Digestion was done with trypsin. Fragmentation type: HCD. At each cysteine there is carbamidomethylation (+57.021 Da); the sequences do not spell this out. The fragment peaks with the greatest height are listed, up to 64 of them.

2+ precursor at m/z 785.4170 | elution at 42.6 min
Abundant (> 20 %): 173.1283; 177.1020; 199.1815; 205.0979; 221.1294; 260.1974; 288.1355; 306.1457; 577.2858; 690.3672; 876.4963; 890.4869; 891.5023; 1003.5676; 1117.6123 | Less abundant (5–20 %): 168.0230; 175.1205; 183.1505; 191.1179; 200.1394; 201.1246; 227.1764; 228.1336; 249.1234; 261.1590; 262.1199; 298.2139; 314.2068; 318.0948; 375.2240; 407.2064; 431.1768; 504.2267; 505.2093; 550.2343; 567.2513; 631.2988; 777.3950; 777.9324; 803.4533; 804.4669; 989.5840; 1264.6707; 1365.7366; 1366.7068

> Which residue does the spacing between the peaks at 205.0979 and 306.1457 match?
The residue mass of threonine (T) is 101.0477, which matches the gap of 101.0478.

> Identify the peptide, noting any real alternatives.
GFTFNISLLSDDIK
Assignment confidence: 99%

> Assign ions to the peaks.
* 173.1283 = internal IS-CO
* 177.1020 = a2+
* 199.1815 = internal LL-CO
* 200.1394 = internal NI-CO
* 201.1246 = internal IS
* 205.0979 = b2+
* 221.1294 = internal FT-CO
* 227.1764 = internal LL
* 228.1336 = internal NI
* 249.1234 = internal FT
* 260.1974 = y2+
* 262.1199 = internal FN
* 288.1355 = b3-H2O+
* 306.1457 = b3+
* 314.2068 = internal ISL
* 318.0948 = internal SDD
* 375.2240 = y3+
* 431.1768 = internal LSDD
* 550.2343 = b5-NH3+
* 567.2513 = b5+
* 577.2858 = y5+
* 690.3672 = y6+
* 803.4533 = y7+
* 890.4869 = y8+
* 1003.5676 = y9+
* 1117.6123 = y10+
* 1264.6707 = y11+
* 1365.7366 = y12+

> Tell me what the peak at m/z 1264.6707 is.
m/z 1264.6707 is y11+: the last 11 residues (FNISLLSDDIK), charge 1+.

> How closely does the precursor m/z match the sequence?
m/z calculated: 785.4116. Resulting error: +6.9 ppm.

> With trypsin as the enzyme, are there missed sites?
Zero missed sites.

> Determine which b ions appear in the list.
b2, b3 and b5.